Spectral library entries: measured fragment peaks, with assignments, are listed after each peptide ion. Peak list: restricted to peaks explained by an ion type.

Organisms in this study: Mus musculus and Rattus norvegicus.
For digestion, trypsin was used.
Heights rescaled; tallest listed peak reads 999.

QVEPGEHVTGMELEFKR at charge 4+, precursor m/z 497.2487
102.06 (763) (Imm-E),
104.05 (286) (Imm-M),
110.07 (545) (Imm-H),
120.08 (355) (Imm-F),
175.12 (575) (y1),
200.14 (274) (a2),
210.12 (120) (b2-H2O),
211.11 (211) (b2-NH3),
225.65 (159) (y3^2),
281.16 (154) (y4-H2O^2),
303.21 (238) (y2),
339.17 (217) (b3-H2O),
346.71 (188) (y5^2),
380.17 (300) (b7-H2O^2),
402.22 (121) (y6-H2O^2),
421.18 (251) (internal-PGEH),
450.28 (723) (y3),
505.26 (146) (y8^2),
508.74 (394) (b10-H2O^2),
543.94 (172) (y14^3),
544.27 (209) (y14^3 isotope),
555.78 (222) (y9^2),
561.31 (144) (y4-H2O),
579.32 (999) (y4),
622.28 (242) (b6-H2O),
638.78 (149) (b12-H2O^2),
692.41 (618) (y5),
803.44 (133) (y6-H2O),
821.45 (349) (y6),
1009.52 (150) (y8),
1110.55 (140) (y9)
Confidence: secure, 99%